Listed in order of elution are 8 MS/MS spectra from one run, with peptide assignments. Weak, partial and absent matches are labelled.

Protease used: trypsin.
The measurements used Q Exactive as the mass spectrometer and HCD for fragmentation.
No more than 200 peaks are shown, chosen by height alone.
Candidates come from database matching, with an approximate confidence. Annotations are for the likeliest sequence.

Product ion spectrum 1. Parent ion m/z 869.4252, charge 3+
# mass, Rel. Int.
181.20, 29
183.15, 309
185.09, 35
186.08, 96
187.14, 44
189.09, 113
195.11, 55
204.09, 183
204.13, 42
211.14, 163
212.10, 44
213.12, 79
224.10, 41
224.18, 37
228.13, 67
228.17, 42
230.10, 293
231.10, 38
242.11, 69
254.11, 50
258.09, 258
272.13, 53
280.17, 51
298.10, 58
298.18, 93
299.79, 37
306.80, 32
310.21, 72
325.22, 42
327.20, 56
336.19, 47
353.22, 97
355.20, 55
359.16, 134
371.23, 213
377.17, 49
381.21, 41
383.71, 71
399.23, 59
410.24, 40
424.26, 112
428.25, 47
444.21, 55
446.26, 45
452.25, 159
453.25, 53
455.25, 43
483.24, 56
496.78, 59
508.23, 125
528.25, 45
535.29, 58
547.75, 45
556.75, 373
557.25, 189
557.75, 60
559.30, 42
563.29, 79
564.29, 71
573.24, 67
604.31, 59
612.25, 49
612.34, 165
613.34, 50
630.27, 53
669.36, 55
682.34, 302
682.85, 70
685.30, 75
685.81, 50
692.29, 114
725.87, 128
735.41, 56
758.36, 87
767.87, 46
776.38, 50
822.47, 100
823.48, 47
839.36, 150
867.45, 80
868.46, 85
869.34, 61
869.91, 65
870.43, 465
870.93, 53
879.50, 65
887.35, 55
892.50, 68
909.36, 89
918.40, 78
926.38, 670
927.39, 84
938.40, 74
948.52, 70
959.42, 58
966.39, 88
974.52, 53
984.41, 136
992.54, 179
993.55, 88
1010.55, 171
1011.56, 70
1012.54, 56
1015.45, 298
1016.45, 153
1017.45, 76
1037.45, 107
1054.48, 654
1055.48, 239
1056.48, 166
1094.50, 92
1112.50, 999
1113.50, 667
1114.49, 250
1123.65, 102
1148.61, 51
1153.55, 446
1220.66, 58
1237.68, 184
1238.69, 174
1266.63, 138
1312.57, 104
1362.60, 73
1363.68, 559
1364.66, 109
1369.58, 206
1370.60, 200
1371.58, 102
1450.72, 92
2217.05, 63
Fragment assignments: 224.10 [int(PSG-H2O)] | 224.18 [b2-H2O] | 242.11 [int(PSG)] | 280.17 [int(PIS-H2O)] | 298.18 [int(PIS)] | 353.22 [b3-H2O] | 355.20 [b7(2+)] | 371.23 [b3] | 399.23 [int(PIST)] | 444.21 [y3] | 446.26 [b9-H2O(2+)] | 452.25 [int(PSGPI)] | 455.25 [b9(2+)] | 483.24 [int(PPC[Carbamidomethyl]K)] | 496.78 [b10-H2O(2+)] | 508.23 [y7(2+)] | 547.75 [y8-H2O(2+)] | 556.75 [y8(2+)] | 557.25 [y8(2+) 13C] | 557.75 [y8(2+) 13C2] | 612.25 [y4-H2O] | 612.34 [b6] | 613.34 [b6 13C] | 630.27 [y4] | 685.30 [y10(2+)] | 685.81 [y10(2+) 13C] | 758.36 [y5] | 822.47 [b8] | 823.48 [b8 13C] | 869.34 [int(PC[Carbamidomethyl]KE[Carbamidomethyl]C[Carbamidomethyl]H)] | 918.40 [y6] | 992.54 [b10-H2O] | 993.55 [b10-H2O 13C] | 1010.55 [b10] | 1011.56 [b10 13C] | 1015.45 [y7] | 1016.45 [y7 13C] | 1017.45 [y7 13C2] | 1094.50 [y8-H2O] | 1112.50 [y8] | 1113.50 [y8 13C] | 1123.65 [b11] | 1153.55 [b20-NH3(2+)] | 1220.66 [b12-NH3] | 1237.68 [b12] | 1238.69 [b12 13C] | 1369.58 [y10]
ID: KLEPSGPISTINPC[Carbamidomethyl]PPC[Carbamidomethyl]KE[Carbamidomethyl]C[Carbamidomethyl]HK (0.30); or KLEPSGPISTINPC[Carbamidomethyl]PPC[Carbamidomethyl]K[Carbamidomethyl]EC[Carbamidomethyl]HK (0.30); or KLEPSGPISTINPC[Carbamidomethyl]PPC[Carbamidomethyl]KEC[Carbamidomethyl]H[Carbamidomethyl]K (0.05)
Too few site-determining ions to place the modification firmly.

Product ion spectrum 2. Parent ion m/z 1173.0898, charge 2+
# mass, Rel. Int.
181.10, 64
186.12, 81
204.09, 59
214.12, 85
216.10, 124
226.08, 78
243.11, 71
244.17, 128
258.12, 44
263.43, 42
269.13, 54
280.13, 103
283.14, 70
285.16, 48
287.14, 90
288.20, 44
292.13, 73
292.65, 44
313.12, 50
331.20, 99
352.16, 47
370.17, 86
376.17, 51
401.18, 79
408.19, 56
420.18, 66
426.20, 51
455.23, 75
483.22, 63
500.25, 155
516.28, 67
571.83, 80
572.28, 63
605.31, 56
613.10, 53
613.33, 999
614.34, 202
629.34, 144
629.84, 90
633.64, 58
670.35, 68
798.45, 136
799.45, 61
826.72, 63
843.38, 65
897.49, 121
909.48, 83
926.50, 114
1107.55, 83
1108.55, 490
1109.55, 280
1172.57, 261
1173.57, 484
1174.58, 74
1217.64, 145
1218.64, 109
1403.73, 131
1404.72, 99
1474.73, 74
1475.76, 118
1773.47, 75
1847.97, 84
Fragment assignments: 186.12 [int(NV-CO)] | 214.12 [int(NV)] | 216.10 [int(SQ)] | 243.11 [int(QN)] | 244.17 [y2] | 258.12 [int(AW)] | 269.13 [b3-H2O] | 283.14 [int(PGQ)] | 285.16 [int(NVA)] | 287.14 [b3] | 292.13 [int(YQ)] | 331.20 [y3] | 370.17 [int(PGQS)] | 401.18 [b4] | 483.22 [b5-NH3] | 500.25 [b5] | 516.28 [y5] | 605.31 [int(YQQK[Carbamidomethyl])] | 613.33 [y6] | 614.34 [y6 13C] | 798.45 [y7] | 799.45 [y7 13C] | 909.48 [y8-NH3] | 926.50 [y8] | 1217.64 [y10] | 1218.64 [y10 13C] | 1403.73 [y11] | 1474.73 [y12]
ID: ASQNVGTNVAWYQQK[Carbamidomethyl]PGQSPK (0.75)

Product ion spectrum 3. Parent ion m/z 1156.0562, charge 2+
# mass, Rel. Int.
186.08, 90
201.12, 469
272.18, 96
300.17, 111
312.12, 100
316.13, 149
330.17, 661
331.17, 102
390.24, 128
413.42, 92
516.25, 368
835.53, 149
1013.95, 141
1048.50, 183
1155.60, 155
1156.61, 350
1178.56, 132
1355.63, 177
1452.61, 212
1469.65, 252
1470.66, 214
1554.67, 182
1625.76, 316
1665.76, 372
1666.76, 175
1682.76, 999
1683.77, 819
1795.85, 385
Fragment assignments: 201.12 [b2] | 272.18 [int(WI-CO)] | 300.17 [int(WI)] | 316.13 [int(EW)] | 330.17 [b3] | 331.17 [b3 13C] | 516.25 [b4] | 1625.76 [y14] | 1665.76 [y15-NH3] | 1666.76 [y15-NH3 13C] | 1682.76 [y15] | 1683.77 [y15 13C] | 1795.85 [y16]
ID: SLEWIGGIFPNNGD[Carbamidomethyl]TTYNQK (0.25); or SLEWIGGIFPNNGDTTYNQK[Carbamidomethyl] (0.05)
Too few site-determining ions to place the modification firmly.

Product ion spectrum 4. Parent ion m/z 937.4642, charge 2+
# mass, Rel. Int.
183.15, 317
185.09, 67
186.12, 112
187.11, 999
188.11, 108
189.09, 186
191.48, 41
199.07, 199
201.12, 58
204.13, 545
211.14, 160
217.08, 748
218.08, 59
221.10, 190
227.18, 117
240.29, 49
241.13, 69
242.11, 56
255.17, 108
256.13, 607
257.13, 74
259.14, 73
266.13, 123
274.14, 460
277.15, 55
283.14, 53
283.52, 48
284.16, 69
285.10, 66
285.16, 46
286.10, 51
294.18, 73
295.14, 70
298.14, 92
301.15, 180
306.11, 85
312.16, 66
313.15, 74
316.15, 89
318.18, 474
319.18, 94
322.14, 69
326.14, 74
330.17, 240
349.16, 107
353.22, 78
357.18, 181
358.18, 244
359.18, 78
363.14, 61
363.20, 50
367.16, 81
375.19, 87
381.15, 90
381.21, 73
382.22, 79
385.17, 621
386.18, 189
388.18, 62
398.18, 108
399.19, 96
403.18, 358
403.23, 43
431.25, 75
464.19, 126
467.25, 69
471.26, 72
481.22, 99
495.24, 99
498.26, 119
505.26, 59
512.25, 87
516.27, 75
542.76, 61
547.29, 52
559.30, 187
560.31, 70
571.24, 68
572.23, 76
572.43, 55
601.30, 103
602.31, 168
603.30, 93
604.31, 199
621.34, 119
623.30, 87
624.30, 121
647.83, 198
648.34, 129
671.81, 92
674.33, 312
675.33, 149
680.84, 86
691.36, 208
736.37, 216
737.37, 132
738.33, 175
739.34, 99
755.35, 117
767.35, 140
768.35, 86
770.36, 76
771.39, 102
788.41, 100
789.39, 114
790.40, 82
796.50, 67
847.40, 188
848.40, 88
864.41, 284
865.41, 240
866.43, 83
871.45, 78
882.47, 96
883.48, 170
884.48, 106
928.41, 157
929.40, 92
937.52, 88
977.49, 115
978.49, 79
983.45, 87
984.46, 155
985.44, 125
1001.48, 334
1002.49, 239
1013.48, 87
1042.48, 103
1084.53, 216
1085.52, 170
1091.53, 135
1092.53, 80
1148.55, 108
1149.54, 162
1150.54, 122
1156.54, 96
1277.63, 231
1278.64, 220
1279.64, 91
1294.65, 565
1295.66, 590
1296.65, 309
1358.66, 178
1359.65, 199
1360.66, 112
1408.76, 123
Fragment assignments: 186.12 [y2-H2O] | 187.11 [b2] | 188.11 [b2 13C] | 204.13 [y2] | 256.13 [b3-H2O] | 257.13 [b3-H2O 13C] | 274.14 [b3] | 298.14 [int(VSE-H2O)] | 301.15 [y3-NH3] | 312.16 [int(SEL-H2O)] | 316.15 [int(VSE)] | 318.18 [y3] | 319.18 [y3 13C] | 330.17 [int(SEL)] | 358.18 [int(PIM[Oxidation])] | 359.18 [int(PIM[Oxidation]) 13C] | 375.19 [a4] | 381.15 [int(HQD)] | 385.17 [b4-H2O] | 386.18 [b4-H2O 13C] | 403.18 [b4] | 495.24 [int(PIM[Oxidation]H)] | 498.26 [b5-H2O] | 516.27 [b5] | 604.31 [y5-NH3] | 621.34 [y5] | 623.30 [int(PIM[Oxidation]HQ)] | 736.37 [y6] | 737.37 [y6 13C] | 770.36 [b13-NH3(2+)] | 847.40 [y7-NH3] | 848.40 [y7-NH3 13C] | 984.46 [y8-NH3] | 1001.48 [y8] | 1002.49 [y8 13C] | 1084.53 [y9-CH4SO] | 1085.52 [y9-CH4SO 13C] | 1294.65 [y11-CH4SO] | 1295.66 [y11-CH4SO 13C] | 1296.65 [y11-CH4SO 13C2] | 1358.66 [y11] | 1359.65 [y11 13C] | 1360.66 [y11 13C2]
ID: SVSELPIM[Oxidation]HQDW[Trp->Kynurenin]LNGK (0.85)
Modified residues: oxidation on M8 and oxidation to kynurenine on W12
Formula: C81H128N22O27S
Cleavages seen: 9 of 15

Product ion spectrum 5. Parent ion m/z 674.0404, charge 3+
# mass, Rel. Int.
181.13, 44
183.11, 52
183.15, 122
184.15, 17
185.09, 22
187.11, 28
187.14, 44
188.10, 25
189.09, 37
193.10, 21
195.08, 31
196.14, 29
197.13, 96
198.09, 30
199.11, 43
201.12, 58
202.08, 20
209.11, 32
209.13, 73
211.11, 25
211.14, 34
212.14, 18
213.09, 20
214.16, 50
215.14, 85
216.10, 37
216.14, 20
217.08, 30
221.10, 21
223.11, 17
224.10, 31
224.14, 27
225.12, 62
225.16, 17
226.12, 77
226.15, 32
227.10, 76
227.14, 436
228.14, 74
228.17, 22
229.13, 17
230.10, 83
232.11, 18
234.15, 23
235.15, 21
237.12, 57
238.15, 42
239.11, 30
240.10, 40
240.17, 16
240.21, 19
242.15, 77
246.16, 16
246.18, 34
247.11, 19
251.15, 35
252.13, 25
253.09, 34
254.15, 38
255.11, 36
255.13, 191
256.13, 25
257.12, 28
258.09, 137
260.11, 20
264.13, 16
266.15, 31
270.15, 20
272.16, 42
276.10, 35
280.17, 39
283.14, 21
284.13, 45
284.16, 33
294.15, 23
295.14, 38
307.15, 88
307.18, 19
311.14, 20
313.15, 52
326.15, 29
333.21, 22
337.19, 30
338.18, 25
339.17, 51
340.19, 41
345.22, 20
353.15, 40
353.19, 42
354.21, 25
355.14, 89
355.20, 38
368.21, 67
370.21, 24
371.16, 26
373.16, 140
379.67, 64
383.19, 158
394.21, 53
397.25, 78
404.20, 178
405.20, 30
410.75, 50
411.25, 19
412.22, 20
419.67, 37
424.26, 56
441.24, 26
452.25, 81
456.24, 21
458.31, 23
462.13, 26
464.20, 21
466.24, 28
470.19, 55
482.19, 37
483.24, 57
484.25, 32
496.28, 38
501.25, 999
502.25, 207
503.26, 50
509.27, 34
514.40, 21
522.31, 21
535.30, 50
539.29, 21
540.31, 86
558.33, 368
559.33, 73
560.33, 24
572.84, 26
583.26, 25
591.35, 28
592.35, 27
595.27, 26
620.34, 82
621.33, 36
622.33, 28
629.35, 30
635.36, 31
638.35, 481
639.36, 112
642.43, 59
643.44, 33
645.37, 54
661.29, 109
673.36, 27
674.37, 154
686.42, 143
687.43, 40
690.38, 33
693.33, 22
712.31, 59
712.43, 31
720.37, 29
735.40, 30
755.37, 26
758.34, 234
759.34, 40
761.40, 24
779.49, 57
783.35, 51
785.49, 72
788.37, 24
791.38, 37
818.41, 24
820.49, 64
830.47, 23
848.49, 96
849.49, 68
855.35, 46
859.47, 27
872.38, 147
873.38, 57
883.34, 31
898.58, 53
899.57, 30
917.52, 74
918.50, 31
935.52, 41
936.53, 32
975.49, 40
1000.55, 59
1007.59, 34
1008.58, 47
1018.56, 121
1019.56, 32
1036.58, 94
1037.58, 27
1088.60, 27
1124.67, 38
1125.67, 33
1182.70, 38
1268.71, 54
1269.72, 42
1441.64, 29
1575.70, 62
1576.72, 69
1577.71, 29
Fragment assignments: 198.09 [int(GAS-H2O)] | 216.10 [int(GAS)] | 226.12 [int(PGA)] | 227.14 [a2] | 228.14 [a2 13C] | 237.12 [b2-H2O] | 246.18 [y2] | 255.13 [b2] | 256.13 [b2 13C] | 284.13 [int(GPE)] | 313.15 [int(PGAS)] | 333.21 [y3] | 354.21 [int(KPGA)] | 355.20 [a3] | 370.21 [int(QLQ)] | 371.16 [int(SGPE)] | 383.19 [b3] | 412.22 [int(PGASV)] | 496.28 [b4] | 540.31 [y6-H2O] | 558.33 [y6] | 559.33 [y6 13C] | 560.33 [y6 13C2] | 591.35 [y12(2+)] | 686.42 [y7] | 690.38 [y14-NH3(2+)] | 785.49 [y8] | 898.58 [y9] | 975.49 [b9-H2O] | 1124.67 [y11] | 1125.67 [y11 13C] | 1268.71 [y13] | 1269.72 [y13 13C]
ID: [Delta:H(2)C(2)]-EVQLQQSGPELVKPGASVK (0.90)
Modified residues: an acetaldehyde adduct on the N-terminus
Cleavages seen: 12 of 18

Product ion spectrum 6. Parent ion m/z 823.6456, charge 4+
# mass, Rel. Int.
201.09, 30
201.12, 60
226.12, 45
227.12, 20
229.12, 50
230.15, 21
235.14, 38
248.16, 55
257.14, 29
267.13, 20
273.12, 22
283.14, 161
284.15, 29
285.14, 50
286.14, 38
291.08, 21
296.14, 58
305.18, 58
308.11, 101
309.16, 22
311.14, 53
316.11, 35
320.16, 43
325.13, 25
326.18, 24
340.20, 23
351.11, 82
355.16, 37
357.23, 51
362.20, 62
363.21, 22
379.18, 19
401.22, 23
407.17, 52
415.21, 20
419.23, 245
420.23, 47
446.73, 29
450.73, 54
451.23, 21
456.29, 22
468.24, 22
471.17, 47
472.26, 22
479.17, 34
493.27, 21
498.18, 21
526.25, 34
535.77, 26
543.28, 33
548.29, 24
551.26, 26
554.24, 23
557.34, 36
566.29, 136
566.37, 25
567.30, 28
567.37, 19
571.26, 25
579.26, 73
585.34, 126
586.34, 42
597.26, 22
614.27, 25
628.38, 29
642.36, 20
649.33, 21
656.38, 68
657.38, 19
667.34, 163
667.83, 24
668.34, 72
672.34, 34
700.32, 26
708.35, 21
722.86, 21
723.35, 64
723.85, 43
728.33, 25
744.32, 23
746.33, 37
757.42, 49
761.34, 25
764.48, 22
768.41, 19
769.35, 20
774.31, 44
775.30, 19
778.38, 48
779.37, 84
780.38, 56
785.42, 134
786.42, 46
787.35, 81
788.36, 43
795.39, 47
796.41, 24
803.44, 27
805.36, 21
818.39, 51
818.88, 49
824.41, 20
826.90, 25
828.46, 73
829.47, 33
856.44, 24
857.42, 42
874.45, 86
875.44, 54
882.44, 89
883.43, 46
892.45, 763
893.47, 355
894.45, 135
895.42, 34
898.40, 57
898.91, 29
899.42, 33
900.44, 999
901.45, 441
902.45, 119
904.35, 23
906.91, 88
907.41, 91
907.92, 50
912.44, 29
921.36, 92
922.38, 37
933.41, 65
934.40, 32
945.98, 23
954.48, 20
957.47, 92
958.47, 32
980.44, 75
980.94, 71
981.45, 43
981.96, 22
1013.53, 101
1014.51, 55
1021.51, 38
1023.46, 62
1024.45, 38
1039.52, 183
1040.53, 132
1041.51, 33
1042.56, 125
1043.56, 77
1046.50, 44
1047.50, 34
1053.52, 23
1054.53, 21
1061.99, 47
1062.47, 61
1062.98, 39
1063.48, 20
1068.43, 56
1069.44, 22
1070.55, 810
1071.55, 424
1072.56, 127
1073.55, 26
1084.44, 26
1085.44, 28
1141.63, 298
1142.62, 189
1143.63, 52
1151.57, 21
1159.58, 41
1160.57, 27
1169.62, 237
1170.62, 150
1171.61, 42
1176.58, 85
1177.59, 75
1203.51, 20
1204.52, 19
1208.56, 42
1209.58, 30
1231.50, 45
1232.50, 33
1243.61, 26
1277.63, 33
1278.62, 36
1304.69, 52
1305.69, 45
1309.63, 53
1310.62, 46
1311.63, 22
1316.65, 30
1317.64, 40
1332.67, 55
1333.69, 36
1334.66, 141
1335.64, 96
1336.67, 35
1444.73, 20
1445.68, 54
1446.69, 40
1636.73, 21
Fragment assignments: 201.12 [b2] | 230.15 [y2-H2O] | 248.16 [y2] | 305.18 [y3] | 309.16 [b5(2+)] | 340.20 [b3-NH3] | 357.23 [b3] | 362.20 [y4] | 363.21 [y4 13C] | 401.22 [y5-H2O] | 419.23 [y5] | 420.23 [y5 13C] | 548.29 [y6-H2O] | 566.29 [y6] | 567.30 [y6 13C] | 649.33 [y7-H2O] | 667.34 [y7] | 668.34 [y7 13C] | 818.39 [parent-H2O(4+)]
ID: ISRMEAEDLGIYFC[Carbamidomethyl]SQTTHVPWTFGGGTK at M+3 (0.85)
Modified residues: carbamidomethylation on C14
Formula: C146H218N38O45S2
Cleavages seen: 9 of 28

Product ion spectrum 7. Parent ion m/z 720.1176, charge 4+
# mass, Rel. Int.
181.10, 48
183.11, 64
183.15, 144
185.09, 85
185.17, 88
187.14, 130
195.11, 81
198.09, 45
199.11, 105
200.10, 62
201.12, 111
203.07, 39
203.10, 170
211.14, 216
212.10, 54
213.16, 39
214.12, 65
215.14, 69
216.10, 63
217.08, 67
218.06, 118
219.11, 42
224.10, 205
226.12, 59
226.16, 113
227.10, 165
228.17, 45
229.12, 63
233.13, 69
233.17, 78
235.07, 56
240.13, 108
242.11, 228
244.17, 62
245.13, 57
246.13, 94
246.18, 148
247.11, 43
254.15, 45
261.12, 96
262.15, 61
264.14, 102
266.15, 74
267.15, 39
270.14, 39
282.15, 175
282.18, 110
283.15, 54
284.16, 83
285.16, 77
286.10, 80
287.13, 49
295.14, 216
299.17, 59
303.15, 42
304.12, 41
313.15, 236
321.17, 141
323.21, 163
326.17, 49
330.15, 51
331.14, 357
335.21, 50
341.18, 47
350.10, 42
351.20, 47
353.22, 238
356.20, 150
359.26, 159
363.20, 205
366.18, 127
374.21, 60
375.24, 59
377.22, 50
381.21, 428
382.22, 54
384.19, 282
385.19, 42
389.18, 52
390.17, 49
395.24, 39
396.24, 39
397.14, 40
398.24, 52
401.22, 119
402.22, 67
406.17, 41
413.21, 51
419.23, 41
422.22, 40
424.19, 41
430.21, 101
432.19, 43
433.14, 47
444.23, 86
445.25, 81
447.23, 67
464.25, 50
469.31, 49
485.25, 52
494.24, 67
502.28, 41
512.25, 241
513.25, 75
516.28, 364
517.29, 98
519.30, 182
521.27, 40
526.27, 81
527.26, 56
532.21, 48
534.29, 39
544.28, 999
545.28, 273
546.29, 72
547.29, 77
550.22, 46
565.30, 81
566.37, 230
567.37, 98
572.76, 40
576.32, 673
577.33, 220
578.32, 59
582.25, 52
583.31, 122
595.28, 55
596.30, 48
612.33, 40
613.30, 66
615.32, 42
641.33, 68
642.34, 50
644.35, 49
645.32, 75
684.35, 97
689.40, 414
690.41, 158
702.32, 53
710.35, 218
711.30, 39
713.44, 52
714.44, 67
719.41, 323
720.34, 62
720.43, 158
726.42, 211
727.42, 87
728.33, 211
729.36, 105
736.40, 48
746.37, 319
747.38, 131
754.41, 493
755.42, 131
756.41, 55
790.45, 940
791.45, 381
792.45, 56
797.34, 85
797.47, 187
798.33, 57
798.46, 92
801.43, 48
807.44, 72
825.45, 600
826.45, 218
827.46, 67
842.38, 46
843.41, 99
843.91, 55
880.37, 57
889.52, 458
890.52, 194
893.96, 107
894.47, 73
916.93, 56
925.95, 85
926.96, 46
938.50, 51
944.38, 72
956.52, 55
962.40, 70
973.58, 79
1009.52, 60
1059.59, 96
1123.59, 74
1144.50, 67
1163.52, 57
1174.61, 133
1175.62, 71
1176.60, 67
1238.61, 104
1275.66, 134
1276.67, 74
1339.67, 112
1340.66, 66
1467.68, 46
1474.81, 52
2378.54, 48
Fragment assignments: 185.09 [b2-H2O] | 198.09 [int(GSA-H2O)] | 203.10 [b2] | 216.10 [int(GSA)] | 224.10 [int(PGS-H2O)] | 226.12 [int(APG)] | 228.17 [y2-H2O] | 242.11 [int(PGS)] | 246.18 [y2] | 266.15 [int(PSV-H2O)] | 282.15 [b3-H2O] | 282.18 [int(PLA)] | 283.15 [b3-H2O 13C] | 284.16 [int(PSV)] | 287.13 [int(GSAA)] | 313.15 [int(APGS)] | 331.14 [int(LGC[Carbamidomethyl])] | 359.26 [y3] | 374.21 [int(YPL)] | 381.21 [int(PPSV)] | 382.22 [int(PPSV) 13C] | 384.19 [int(PGSAA)] | 385.19 [int(PGSAA) 13C] | 430.21 [int(GC[Carbamidomethyl]LV)] | 432.19 [int(TLGC[Carbamidomethyl])] | 444.23 [int(LGC[Carbamidomethyl]L)] | 445.25 [int(YPLA)] | 447.23 [int(PSVY)] | 512.25 [int(PGSAAQ)] | 513.25 [int(PGSAAQ) 13C] | 519.30 [y4] | 544.28 [int(PPSVY)] | 545.28 [int(PPSVY) 13C] | 546.29 [int(PPSVY) 13C2] | 565.30 [b6-H2O] | 576.32 [y5] | 577.33 [y5 13C] | 583.31 [b6] | 641.33 [int(PPSVYP)] | 642.34 [int(PPSVYP) 13C] | 689.40 [y6] | 690.41 [y6 13C] | 746.37 [b7] | 747.38 [b7 13C] | 790.45 [y7] | 791.45 [y7 13C] | 792.45 [y7 13C2] | 889.52 [y8] | 890.52 [y8 13C] | 938.50 [b9-H2O] | 1059.59 [y10-CH4SO] | 1123.59 [y10]
ID: TTPPSVYPLAPGSAAQTNSM[Oxidation]VTLGC[Carbamidomethyl]LVK at M+1 (0.70); or [Delta:H(2)C(2)]-TTAPSVYPLAPVC[Carbamidomethyl]GDTTGSSVTLGC[Carbamidomethyl]LVK (0.15)
More than one peptide fits the precursor and some of the fragments.

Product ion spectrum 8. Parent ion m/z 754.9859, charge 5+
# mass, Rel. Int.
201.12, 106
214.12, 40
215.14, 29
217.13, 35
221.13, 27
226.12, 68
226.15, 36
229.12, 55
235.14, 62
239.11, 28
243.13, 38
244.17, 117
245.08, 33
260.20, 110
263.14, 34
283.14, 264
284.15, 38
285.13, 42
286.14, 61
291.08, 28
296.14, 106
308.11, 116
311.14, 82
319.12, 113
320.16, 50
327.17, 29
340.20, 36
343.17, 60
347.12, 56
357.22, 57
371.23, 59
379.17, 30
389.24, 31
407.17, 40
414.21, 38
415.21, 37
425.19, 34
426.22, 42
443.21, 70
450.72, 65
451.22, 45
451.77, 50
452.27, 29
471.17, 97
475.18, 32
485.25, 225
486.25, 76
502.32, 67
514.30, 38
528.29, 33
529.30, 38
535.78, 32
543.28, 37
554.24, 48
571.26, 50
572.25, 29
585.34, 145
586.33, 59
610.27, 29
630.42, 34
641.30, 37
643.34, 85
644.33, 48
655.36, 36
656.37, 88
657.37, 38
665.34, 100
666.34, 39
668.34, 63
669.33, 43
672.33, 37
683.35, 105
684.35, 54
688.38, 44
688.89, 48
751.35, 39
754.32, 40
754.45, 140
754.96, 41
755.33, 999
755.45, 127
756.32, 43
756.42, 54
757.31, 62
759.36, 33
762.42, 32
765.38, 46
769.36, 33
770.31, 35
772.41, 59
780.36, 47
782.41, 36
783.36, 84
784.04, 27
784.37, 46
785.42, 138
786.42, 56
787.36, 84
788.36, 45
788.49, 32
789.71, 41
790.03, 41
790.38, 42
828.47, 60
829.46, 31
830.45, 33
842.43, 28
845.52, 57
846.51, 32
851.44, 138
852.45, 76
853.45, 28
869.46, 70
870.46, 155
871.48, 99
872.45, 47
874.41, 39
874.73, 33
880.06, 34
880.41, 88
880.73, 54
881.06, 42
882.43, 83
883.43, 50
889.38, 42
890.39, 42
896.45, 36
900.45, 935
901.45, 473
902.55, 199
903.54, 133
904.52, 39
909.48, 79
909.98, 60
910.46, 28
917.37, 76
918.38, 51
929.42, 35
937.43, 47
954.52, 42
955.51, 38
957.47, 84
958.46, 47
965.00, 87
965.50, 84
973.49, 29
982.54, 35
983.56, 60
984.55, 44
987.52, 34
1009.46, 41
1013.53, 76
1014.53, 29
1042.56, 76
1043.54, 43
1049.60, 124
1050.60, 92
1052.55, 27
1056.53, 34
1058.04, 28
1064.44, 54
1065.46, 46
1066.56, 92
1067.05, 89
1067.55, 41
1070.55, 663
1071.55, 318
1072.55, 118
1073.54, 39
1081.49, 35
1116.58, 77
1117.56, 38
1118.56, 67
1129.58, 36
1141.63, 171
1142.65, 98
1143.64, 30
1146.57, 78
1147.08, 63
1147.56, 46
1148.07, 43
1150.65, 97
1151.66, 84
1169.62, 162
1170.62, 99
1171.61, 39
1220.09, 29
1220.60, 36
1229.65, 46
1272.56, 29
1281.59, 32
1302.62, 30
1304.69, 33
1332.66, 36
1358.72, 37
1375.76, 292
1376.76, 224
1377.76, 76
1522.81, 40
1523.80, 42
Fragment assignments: no assignments
ID: unknown